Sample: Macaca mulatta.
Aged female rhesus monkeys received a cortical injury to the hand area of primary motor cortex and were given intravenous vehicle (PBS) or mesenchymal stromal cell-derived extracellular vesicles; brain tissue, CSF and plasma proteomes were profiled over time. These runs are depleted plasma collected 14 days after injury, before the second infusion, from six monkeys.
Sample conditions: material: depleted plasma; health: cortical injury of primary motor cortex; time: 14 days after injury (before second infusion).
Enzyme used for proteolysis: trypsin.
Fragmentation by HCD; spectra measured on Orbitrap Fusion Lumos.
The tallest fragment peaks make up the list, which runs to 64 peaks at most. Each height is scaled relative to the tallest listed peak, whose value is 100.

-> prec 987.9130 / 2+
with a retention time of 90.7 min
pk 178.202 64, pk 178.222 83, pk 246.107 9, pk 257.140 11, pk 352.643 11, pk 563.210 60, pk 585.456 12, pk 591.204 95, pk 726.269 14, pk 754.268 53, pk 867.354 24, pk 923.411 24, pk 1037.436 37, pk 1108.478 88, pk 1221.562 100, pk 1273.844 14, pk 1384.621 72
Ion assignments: 923.411 y8+, 1037.436 y9+ +N, 1108.478 y10+ +A, 1221.562 y11+ +L, 1384.621 y12+ +Y, 591.204 b4+, 754.268 b5+ +Y, 867.354 b6+ +L, 563.210 a4+, 726.269 a5+
Match: C[Pyro-carbamidomethyl]YFHYLANGYNENNGR
Confidence: 0.35
Close rivals: anything else (prob. 0.65)